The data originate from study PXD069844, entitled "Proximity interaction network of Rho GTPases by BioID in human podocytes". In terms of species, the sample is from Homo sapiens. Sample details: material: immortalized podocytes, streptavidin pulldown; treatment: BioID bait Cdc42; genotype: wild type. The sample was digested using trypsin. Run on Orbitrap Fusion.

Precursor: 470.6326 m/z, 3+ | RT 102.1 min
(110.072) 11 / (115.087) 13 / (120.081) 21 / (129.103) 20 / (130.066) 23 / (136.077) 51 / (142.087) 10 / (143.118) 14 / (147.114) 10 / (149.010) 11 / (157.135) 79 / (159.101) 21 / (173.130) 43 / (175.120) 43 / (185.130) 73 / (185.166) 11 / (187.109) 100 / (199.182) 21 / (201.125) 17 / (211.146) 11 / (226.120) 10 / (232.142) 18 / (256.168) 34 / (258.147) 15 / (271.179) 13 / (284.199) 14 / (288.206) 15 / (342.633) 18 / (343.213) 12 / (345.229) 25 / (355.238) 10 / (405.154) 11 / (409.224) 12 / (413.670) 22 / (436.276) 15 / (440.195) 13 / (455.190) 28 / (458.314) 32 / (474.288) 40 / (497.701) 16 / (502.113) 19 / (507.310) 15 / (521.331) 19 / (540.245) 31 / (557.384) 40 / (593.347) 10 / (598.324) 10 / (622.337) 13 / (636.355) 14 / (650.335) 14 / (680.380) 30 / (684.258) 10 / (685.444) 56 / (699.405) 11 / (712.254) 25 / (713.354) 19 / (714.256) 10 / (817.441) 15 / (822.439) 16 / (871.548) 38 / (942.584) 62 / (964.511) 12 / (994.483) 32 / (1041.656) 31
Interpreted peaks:
y1	175.120
y2	232.142
y3	345.229
y4	458.314
y5	557.384
y6	685.444
y7	871.548
y7++	436.276
y8	942.584
y9	1041.656
y9++	521.331
b2	185.130
b3	256.168
a2	157.135
int(AIV)	284.199
int(AAIV)	355.238
Possible sequences:
  LAAIVAK(cm)QVLLGR, moderate
Neutral mass: 1408.876 Da